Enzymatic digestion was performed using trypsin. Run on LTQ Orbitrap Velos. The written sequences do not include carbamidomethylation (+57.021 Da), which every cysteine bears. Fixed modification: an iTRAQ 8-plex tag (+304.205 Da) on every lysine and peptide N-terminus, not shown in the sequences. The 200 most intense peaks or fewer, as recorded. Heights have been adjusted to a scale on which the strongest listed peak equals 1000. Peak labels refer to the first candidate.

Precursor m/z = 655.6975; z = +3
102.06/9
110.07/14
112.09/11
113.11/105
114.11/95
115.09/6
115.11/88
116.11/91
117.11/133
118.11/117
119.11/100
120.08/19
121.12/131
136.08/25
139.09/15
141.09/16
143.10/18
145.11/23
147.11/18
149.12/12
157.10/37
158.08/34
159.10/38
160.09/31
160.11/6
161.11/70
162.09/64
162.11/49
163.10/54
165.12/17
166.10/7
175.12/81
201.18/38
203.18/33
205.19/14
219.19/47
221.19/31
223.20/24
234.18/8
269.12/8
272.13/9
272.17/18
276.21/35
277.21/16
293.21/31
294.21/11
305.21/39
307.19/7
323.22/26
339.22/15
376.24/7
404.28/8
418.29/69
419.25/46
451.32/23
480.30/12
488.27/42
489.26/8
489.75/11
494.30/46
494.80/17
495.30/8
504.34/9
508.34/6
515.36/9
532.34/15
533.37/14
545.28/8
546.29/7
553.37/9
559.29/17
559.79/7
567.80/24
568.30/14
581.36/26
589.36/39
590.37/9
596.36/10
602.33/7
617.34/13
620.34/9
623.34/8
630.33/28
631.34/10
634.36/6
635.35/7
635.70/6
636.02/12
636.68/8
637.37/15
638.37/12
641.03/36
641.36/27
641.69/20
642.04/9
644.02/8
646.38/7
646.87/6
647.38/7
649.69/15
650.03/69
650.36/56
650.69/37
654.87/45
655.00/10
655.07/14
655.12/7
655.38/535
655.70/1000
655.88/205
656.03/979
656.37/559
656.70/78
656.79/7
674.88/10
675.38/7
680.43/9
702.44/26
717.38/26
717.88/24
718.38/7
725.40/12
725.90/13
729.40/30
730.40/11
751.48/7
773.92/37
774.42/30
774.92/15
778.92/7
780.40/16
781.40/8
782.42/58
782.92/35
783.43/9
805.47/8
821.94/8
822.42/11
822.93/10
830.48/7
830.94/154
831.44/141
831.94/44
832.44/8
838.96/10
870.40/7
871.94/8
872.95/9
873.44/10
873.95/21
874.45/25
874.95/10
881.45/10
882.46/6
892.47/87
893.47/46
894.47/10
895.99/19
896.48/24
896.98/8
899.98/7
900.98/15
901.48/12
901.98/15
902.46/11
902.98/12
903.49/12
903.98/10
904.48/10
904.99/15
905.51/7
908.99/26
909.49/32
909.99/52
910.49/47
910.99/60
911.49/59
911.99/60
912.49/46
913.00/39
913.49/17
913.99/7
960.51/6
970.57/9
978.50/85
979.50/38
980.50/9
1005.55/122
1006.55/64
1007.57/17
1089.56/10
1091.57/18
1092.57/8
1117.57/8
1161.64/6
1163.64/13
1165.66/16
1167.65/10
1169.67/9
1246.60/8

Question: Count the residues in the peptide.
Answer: Residue count: 14.

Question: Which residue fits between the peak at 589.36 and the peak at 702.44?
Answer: Observed difference: 113.08. Matching residue: leucine or isoleucine (L/I). Residue mass: 113.08.

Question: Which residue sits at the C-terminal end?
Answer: Arginine (R).

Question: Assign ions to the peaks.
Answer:
175.12: y1+ +R
617.34: y5+
780.40: y6+ +Y
881.45: y7+ +T
978.50: y8+ +P
489.75: y8++
567.80: y9++ +R
717.38: y12++ +GIE
773.92: y13++ +L
419.25: b1+ +N
532.34: b2+ +L
589.36: b3+ +G
702.44: b4+ +I
494.30: b6++ +ER
674.88: b9++ +PTY
725.40: b10++ +T
782.42: b11++ +N
838.96: b12++ +L
895.99: b13++ +N
272.13: y2-NH3+
1117.57: y9-NH3+
559.29: y9-NH3++
970.57: b6-NH3+
504.34: a2+
649.69: precursor-H2O+++
650.03: precursor-NH3+++
655.70: precursor+++
102.06: Imm-E
112.09: Imm-R-NH3
136.08: Imm-Y
113.11: reporter
114.11: reporter
115.11: reporter
116.11: reporter
117.11: reporter
118.11: reporter
119.11: reporter
121.12: reporter
494.80: b6++ 13C
495.30: b6++ 13C2
559.79: y9-NH3++ 13C
568.30: y9++ 13C
590.37: b3+ 13C
650.36: precursor-NH3+++ 13C
650.69: precursor-NH3+++ 13C2
656.03: precursor+++ 13C
656.37: precursor+++ 13C2
656.70: precursor+++ 13C3
675.38: b9++ 13C
717.88: y12++ 13C
718.38: y12++ 13C2
725.90: b10++ 13C
774.42: y13++ 13C
774.92: y13++ 13C2
782.92: b11++ 13C
783.43: b11++ 13C2
882.46: y7+ 13C
896.48: b13++ 13C
979.50: y8+ 13C

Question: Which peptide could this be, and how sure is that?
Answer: NLGIERPTYTNLNR 99%